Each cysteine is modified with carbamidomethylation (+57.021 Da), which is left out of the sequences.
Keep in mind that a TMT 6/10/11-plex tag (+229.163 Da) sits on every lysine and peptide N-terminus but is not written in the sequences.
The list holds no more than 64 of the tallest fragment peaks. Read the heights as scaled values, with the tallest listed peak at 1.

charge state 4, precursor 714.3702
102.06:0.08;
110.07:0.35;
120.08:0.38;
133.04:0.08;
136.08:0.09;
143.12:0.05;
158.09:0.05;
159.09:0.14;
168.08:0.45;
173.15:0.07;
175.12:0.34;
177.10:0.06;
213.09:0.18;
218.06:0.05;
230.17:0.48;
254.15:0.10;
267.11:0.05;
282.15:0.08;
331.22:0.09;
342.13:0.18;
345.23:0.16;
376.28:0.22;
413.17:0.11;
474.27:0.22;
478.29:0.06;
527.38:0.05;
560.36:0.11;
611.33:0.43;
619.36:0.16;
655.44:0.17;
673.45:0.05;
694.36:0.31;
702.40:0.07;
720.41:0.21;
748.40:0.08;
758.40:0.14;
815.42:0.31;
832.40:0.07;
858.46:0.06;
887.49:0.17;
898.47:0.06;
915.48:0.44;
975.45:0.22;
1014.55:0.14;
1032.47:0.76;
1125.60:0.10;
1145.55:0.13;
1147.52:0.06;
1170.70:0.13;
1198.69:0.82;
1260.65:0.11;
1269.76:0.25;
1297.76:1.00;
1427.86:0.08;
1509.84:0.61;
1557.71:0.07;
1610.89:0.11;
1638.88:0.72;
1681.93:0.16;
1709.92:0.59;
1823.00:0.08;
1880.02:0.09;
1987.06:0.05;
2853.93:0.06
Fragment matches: y1 +R at 175.12, y3 +AV at 345.23, y4 +E at 474.27, y5 +H at 611.33, y6 +F at 758.40, y7 +G at 815.42, y8 +C at 975.45, y9 +G at 1032.47, y10 +I at 1145.55, y14 at 1557.71, b1 +T at 331.22, b2 +F at 478.29, b4 +TD at 694.36, b6 +FK at 1198.69, b7 +V at 1297.76, b9 +PD at 1509.84, b10 +E at 1638.88, b11 +A at 1709.92, b12 +I at 1823.00, b13 +G at 1880.02, y1-NH3 at 158.09, a6 at 1170.70, a7 at 1269.76, a10 at 1610.89, a11 at 1681.93, int(PD) at 213.09, int(GC) at 218.06, int(HE) at 267.11, int(PDE) at 342.13, int(PDEA) at 413.17, immonium E at 102.06, immonium H at 110.07, immonium F at 120.08, immonium C(cam) at 133.04, tag ion at 230.17
Match: TFTDFKVPDEAIGCGFHEAVR
Confidence in the match: confident
Mods: only the fixed ones
Elemental formula: C123[13C]8H198N30[15N]2O37S
Matched intensity: 73%
Bond coverage: 16 of 20
From protein: Hydrogenase (PHG065, Q7WXQ3)
Position in protein: 481-501
Species: Cupriavidus necator
Neutral mass: 2853.452 Da
Order taken from the database: T3-D4, F5-K6, P8-D9, A19-V20

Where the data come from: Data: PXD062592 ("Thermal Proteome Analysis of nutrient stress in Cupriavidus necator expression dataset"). Organism: Cupriavidus necator H16. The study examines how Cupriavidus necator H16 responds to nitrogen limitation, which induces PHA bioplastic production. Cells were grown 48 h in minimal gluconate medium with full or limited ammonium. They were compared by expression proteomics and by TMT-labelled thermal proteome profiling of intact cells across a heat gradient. Recorded for this sample: strain: H16; material: cells. Cleavage enzyme: trypsin. Data were collected on Q Exactive. The software merged each recognised isotope cluster into one peak at charge 1.